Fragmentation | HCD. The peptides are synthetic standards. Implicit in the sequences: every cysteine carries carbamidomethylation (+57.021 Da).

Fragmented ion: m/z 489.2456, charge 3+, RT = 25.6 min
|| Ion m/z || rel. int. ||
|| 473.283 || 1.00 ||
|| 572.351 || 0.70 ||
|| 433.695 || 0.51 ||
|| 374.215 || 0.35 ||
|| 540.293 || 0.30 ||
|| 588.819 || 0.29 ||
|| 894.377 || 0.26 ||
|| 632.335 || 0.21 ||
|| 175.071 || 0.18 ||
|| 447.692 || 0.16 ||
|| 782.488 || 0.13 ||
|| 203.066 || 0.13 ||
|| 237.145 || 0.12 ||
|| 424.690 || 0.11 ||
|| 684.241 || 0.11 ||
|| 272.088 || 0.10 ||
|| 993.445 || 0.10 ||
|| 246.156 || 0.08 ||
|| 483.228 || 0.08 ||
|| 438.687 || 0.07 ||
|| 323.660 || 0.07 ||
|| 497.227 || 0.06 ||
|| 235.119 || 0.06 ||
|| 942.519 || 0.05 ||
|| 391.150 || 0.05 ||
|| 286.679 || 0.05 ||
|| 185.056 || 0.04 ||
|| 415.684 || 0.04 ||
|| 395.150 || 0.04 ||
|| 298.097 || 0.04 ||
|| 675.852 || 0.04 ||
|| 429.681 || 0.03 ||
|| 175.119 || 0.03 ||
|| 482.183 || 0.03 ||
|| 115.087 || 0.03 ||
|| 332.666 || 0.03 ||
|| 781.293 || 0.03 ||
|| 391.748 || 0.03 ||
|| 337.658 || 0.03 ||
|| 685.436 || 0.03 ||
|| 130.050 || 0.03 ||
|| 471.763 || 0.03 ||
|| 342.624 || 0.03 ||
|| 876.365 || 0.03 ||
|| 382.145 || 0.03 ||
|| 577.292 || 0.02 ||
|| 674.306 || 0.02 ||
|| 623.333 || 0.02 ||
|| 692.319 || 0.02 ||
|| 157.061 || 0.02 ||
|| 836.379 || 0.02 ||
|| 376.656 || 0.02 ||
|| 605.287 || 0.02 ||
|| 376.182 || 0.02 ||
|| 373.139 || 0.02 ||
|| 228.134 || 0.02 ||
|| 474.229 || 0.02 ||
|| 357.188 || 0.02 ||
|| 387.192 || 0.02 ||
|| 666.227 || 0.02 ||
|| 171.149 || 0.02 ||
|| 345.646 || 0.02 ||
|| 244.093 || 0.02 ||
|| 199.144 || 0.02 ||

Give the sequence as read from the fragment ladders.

The uncharged mass of the precursor at m/z 489.2456 (3+) is 1464.715 Da.

y series | from C-terminus | start H2O + H+ (19.018):
y1 175.119: +156.101 = R
y2 246.156: +71.037 = A
y3 374.215: +128.059 = Q
y4 473.283: +99.068 = V
y5 572.351: +99.068 = V
y6 685.436: +113.085 = L/I
y7 782.488: +97.052 = P
y8 942.519: +160.031 = C(+57.02)
From the final y ion to the whole peptide (MH+): 523.20 = a gap, left open

Stepping through the b ions from the N-terminus, beginning from a proton (1.007):
b2 203.066: +202.059 = possibly A + M, or D + S
b ion 684.241: +481.175 = a gap, left open
b ion 781.293: +97.052 = P
b ion 894.377: +113.084 = L/I
b ion 993.445: +99.068 = V

From b 203.066, y 942.519 and the neutral mass: 321.14 = a gap, left open

These singly charged ions give only part of the sequence: {202.059}{321.14}CPLVVQAR. Each L may be isoleucine.

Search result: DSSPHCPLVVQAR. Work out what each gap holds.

Gap 202.059 -> DS (202.059)
Gap 321.14 -> SPH (321.144)
The peptide's calculated mass is 1464.714 Da.

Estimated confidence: 99%
Interpreted peaks:
ion	m/z
y1	175.12
y2	246.16
y3	374.22
y4	473.28
y4++	237.15
y5	572.35
y5++	286.68
y6	685.44
y7	782.49
y7++	391.75
y8	942.52
y8++	471.76
y9++	540.29
y10++	588.82
y11++	632.34
y12++	675.85
b2	203.07
b6	684.24
b6++	342.62
b7	781.29
b7++	391.15
b8	894.38
b8++	447.69
b9	993.45
b9++	497.23
y3-NH3	357.19
y11-H2O++	623.33
b2-H2O	185.06
b3-H2O	272.09
b6-H2O	666.23
b7-H2O++	382.15
b8-H2O	876.37
b8-H2O++	438.69
a2	175.07
int VV-CO	171.15
int VV	199.14
int VQ	228.13
int PH	235.12
int HC	298.10
int PHC	395.15
int SPHC	482.18
int PHCPL	605.29